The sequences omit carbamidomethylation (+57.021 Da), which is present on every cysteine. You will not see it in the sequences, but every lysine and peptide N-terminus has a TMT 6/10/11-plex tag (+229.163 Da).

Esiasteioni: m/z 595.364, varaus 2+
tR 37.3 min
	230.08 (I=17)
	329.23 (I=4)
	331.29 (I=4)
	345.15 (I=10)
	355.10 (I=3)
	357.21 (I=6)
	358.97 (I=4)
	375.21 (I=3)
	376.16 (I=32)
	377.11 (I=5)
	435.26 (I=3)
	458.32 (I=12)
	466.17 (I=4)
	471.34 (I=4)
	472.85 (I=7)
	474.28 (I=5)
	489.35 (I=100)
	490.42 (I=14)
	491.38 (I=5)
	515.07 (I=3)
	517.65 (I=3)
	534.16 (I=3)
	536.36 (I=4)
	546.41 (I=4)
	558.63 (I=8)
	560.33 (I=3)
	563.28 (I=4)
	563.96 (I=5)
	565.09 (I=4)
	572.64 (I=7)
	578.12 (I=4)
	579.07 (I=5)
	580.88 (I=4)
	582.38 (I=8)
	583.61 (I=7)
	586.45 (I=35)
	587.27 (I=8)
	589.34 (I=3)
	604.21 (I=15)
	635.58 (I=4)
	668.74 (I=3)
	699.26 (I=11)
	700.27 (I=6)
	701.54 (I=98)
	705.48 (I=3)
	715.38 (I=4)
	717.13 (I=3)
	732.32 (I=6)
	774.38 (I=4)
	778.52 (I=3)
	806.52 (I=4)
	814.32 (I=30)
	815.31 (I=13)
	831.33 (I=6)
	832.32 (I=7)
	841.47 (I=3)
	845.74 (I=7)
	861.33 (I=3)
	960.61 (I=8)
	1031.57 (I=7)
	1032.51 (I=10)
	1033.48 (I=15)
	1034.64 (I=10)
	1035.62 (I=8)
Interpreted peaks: 376.16 = y1 +K; 604.21 = y3 +LD; 774.38 = y5 +GL; 831.33 = y6 +G; 699.26 = b5; 814.32 = b6 +D; 586.45 = p-H2O^2; 377.11 = y1 13C; 815.31 = b6 13C
Proposed peptides:
1. EGGLLDK	fair
2. EGGLIDK	speculative
I/L variants: identical fragment masses.
Measured neutral mass: 1188.713 Da

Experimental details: Species in the dataset: Homo sapiens and Mus musculus. Urea lysis, reduction/alkylation, methanol-chloroform precipitation, LysC/trypsin digestion, TMT10-plex labelling, basic-pH reversed-phase fractionation (12 fractions), nanoLC C18 with SPS-MS3 on an Orbitrap Fusion. Sample details: material: hippocampus; tmt channels: Ubqln2 knockout and wild type littermates mixed; method: TMT10-plex SPS-MS3, Orbitrap Fusion; fraction: 2. The digesting enzyme was trypsin. Dissociation method: CID. Fragment tolerance: 0.5 m/z.